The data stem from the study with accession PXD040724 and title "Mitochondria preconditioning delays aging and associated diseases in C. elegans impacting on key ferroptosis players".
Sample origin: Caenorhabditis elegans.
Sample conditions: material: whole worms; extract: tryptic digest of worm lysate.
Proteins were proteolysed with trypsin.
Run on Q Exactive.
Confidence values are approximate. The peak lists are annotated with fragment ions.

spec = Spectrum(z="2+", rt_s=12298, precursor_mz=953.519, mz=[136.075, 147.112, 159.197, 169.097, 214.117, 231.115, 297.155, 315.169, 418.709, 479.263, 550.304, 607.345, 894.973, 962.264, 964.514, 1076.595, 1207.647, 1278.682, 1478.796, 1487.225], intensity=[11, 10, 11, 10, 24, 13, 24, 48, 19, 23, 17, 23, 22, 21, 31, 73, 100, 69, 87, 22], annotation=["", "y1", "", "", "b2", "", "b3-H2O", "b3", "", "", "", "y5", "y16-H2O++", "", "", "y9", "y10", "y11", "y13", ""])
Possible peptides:
* VNTLSLAMINELFAELK (0.99)
Modified residues: none
Molecular formula: C86H144N20O26S
Monoisotopic mass: 1905.0281 Da
Intensity explained: 73%
Species: Caenorhabditis elegans
Neutral mass: 1905.023 Da
Order not shown by the fragments: V1-N2, S5-L6, I9-L12, F13-L16